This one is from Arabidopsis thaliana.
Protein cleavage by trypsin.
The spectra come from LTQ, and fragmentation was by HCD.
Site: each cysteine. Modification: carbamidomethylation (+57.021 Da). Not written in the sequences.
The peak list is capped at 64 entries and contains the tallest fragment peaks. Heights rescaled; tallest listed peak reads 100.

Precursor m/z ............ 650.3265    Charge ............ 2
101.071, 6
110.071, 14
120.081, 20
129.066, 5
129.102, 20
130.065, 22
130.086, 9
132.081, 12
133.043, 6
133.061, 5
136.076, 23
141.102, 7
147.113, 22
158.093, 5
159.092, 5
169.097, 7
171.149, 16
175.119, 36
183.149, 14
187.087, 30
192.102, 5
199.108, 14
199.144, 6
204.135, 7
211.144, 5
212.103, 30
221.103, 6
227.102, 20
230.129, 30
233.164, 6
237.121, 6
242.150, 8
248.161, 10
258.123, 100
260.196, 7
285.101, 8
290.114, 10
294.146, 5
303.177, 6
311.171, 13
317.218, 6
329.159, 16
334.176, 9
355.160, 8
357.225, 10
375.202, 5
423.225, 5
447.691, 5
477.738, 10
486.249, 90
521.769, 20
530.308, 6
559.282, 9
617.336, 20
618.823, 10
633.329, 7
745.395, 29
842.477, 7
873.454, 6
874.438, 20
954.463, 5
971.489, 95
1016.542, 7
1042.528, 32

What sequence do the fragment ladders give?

Precursor at m/z 650.3265 and 2+, hence neutral mass 1298.638 Da.

Series: y; read from: C-terminus; start: water plus a proton (19.018):
y1 175.119: +156.101 = R
y2 303.177: +128.058 = Q
y4 530.308: +227.131 = a gap, perhaps A + R, or L/I + N, or Q + V
y5 617.336: +87.028 = S
y6 745.395: +128.059 = Q
y7 874.438: +129.043 = E
y8 971.489: +97.051 = P
y9 1042.528: +71.039 = A
Spacing between the final y ion and MH+: 257.12 = a gap, perhaps A + W, or E + K, or E + Q

b ions read from the N-terminal end; the starting point is a proton (1.007):
b2 258.123: +257.116 = a gap, perhaps A + W, or E + Q
b3 329.159: +71.036 = A

Combined: <gap 257.116>APEQS<gap 227.131>QR. These steps give only the mass of each gap.

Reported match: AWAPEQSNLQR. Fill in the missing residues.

- AW: calculated 257.116, observed 257.116
- NL: calculated 227.127, observed 227.131
Total: 1298.637 Da calculated, 1298.638 Da from the precursor.

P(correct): 99%
What each peak is: 101.071: imm. Q | 141.102: AP-CO internal | 158.093: y_1-NH3+ | 159.092: imm. W | 169.097: AP internal | 175.119: y_1+ | 199.108: PE-CO internal | 227.102: PE internal | 230.129: a_2+ | 242.150: LQ internal | 258.123: b_2+ | 303.177: y_2+ | 329.159: b_3+ | 355.160: PEQ internal | 477.738: y_8-NH3++ | 486.249: y_8++ | 521.769: y_9++ | 530.308: y_4+ | 617.336: y_5+ | 745.395: y_6+ | 874.438: y_7+ | 954.463: y_8-NH3+ | 971.489: y_8+ | 1042.528: y_9+